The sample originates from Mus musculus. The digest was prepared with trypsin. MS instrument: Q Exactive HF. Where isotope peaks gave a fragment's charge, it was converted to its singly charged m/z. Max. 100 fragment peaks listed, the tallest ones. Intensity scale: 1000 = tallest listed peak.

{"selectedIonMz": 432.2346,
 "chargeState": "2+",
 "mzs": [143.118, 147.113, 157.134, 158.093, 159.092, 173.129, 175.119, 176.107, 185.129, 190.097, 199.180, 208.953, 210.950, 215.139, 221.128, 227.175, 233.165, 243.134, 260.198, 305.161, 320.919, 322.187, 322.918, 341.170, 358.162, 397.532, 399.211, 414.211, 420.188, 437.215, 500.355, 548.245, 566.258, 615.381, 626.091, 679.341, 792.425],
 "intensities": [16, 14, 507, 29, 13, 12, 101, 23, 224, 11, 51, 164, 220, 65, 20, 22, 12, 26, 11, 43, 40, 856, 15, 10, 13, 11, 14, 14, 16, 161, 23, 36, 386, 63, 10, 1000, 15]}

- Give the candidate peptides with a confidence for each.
  #1 ALLEDFR | 99%

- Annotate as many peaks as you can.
  157.13 is a2; 158.09 is y1-NH3; 175.12 is y1; 185.13 is b2; 199.18 is internal LL-CO; 215.14 is internal LE-CO; 227.18 is internal LL; 243.13 is internal LE; 305.16 is y2-NH3; 322.19 is y2; 358.16 is internal LED; 420.19 is y3-NH3; 437.22 is y3; 548.25 is y4-H2O; 566.26 is y4; 679.34 is y5; 792.43 is y6

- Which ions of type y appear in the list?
  y1, y2, y3, y4, y5 and y6.

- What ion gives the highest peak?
  The signal at m/z 679.341 is annotated y5: the last 5 residues (LEDFR), charge 1+.